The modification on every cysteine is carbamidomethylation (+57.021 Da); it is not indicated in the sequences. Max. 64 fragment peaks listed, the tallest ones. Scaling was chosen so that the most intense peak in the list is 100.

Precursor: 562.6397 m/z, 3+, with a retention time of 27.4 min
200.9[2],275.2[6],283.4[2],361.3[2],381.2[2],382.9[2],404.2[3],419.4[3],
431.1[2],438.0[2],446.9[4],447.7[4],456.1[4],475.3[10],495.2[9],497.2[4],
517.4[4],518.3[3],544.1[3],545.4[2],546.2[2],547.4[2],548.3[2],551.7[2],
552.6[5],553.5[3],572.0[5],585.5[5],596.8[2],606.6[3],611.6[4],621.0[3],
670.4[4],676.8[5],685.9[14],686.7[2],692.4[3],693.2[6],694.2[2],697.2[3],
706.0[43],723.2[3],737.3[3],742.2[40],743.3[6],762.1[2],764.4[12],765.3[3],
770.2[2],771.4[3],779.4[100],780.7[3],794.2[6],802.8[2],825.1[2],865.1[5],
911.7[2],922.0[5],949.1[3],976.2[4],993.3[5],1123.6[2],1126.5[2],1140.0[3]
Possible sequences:
#1 KFAGIGYGQAFVGDKK, probability 99%
Theoretical neutral mass: 1684.8937 Da
Precursor mass error: +2.1 ppm
Intensity explained: 52%
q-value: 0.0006
From protein: 3-hydroxyacyl-[acyl-carrier-protein] dehydratase FabZ (fabZ, A0A2T5IKF2)
Species: Trichococcus patagoniensis
Fragment annotation: 275.2 (y2); 546.2 (y5); 693.2 (y6); 764.4 (y7); 475.3 (y9(2+)); 585.5 (y11(2+)); 670.4 (y13(2+)); 706.0 (y14(2+)); 779.4 (y15(2+)); 404.2 (b4); 517.4 (b5); 737.3 (b7); 794.2 (b8); 497.2 (b10(2+)); 694.2 (y6 iso1); 765.3 (y7 iso1)

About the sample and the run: The sample material stems from Trichococcus patagoniensis. Cells lysed by French press; 40 µg protein run briefly on SDS gel, Coomassie stained, reduced and carbamidomethylated, cut into 4 slices, in-gel trypsin digestion; nanoLC–LTQ-Orbitrap XL MS/MS. Sample conditions: strain: DSM 18806T; material: cells; treatment: growth at 30 °C; extract: French press lysate, in-gel tryptic digest; fraction: gel slice d. Proteolysis: trypsin. Fragmentation by CID. Fragment masses are of low resolution, good to about 0.5 m/z.